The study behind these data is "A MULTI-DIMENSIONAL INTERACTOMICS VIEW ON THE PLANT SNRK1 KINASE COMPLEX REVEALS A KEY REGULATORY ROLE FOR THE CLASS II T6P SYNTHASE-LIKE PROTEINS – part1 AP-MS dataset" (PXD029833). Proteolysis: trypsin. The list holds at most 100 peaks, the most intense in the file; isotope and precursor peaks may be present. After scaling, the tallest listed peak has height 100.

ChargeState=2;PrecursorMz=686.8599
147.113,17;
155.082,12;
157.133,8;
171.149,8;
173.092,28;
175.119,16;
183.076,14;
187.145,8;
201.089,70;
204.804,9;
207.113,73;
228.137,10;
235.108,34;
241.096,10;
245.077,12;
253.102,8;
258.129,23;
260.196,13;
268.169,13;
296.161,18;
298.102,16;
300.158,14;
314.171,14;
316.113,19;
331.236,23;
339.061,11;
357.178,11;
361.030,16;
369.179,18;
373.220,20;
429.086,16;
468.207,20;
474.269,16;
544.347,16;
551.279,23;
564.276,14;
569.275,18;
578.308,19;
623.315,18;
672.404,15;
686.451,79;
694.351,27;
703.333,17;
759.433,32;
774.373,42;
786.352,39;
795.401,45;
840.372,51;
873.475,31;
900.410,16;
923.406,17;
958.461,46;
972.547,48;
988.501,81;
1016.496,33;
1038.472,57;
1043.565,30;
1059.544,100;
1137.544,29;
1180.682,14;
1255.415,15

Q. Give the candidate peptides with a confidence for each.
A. EAIADNSQAAAALK, secure

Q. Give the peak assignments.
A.
147.113 → y1
173.092 → a2
183.076 → b2-H2O
201.089 → b2
260.196 → y2
296.161 → b3-H2O
300.158 → int. IAD
314.171 → b3
331.236 → y3
544.347 → y6
578.308 → y12-NH3 2+
672.404 → y7
759.433 → y8
873.475 → y9
900.410 → b9
988.501 → y10
1059.544 → y11

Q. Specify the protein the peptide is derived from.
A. Nuclear/nucleolar GTPase 2 (NUG2, Q9C923), residues 481 to 494; it is shared, with other genes numbering 3.

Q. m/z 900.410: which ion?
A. What appears at m/z 900.410 is b9, namely the first 9 residues (EAIADNSQA), charge 1+.

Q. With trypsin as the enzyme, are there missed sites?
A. Missed cleavages: none.